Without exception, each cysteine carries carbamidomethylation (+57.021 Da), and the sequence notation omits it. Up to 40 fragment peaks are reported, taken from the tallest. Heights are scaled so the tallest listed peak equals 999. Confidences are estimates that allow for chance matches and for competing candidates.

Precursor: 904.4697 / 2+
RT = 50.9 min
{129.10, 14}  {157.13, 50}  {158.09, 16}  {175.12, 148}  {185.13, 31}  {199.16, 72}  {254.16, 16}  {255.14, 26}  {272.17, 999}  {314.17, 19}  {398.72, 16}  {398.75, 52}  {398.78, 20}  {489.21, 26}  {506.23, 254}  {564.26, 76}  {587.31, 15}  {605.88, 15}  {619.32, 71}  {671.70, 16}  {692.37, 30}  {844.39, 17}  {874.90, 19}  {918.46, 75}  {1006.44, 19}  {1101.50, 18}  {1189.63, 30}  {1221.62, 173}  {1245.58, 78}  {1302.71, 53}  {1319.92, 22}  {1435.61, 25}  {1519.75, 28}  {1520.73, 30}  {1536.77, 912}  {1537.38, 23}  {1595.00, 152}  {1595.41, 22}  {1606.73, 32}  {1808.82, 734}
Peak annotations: 175.12 is y1 +R | 272.17 is y2 +P | 587.31 is y5 +ISD | 1189.63 is y11 | 1302.71 is y12 +I | 506.23 is b4 | 619.32 is b5 +I | 1221.62 is b11 | 1536.77 is b14 +ISD | 158.09 is y1-NH3 | 254.16 is y2-H2O | 255.14 is y2-NH3 | 489.21 is b4-NH3 | 1519.75 is b14-NH3
Candidate: RAYDIPPPPVDISDPR
Confidence in the match: good, 90%
Modifications: none | Bond coverage: 5 of 15 | From protein: 2,3-bisphosphoglycerate-dependent phosphoglycerate mutase (Smp_096760, G4VJD5) | Location: 117-132

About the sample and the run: The sample material stems from Schistosoma mansoni. Sample details: material: esophageal fragment of adult worm; time: adult, 45 days after mouse infection. For digestion, trypsin was used. The instrument in this experiment was Q Exactive HF.